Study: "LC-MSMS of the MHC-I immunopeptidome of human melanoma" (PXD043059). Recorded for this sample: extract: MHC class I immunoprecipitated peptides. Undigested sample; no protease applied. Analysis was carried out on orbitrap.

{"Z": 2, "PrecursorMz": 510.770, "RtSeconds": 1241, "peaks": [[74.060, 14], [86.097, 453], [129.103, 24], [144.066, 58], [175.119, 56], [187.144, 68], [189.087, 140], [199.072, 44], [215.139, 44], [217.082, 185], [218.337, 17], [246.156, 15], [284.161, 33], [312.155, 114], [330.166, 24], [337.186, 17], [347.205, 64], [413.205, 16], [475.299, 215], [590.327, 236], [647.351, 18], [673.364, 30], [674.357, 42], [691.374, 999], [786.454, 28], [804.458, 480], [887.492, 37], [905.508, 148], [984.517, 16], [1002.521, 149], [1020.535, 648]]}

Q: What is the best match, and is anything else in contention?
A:
#1 DTITDKTAR (0.99)

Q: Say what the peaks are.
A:
* 74.060 = imm(T)
* 86.097 = imm(L/I)
* 175.119 = y_1
* 187.144 = internal TI-28
* 189.087 = a_2
* 199.072 = b_2-18
* 215.139 = internal TI
* 217.082 = b_2
* 246.156 = y_2
* 312.155 = b_3-18
* 330.166 = b_3
* 337.186 = y_6-18^2+
* 347.205 = y_3
* 413.205 = b_4-18
* 475.299 = y_4
* 590.327 = y_5
* 673.364 = y_6-18
* 691.374 = y_6
* 786.454 = y_7-18
* 804.458 = y_7
* 887.492 = y_8-18
* 905.508 = y_8
* 1020.535 = p

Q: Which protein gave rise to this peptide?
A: Histone-lysine N-methyltransferase NSD2 (NSD2, O96028), residues 560 to 568.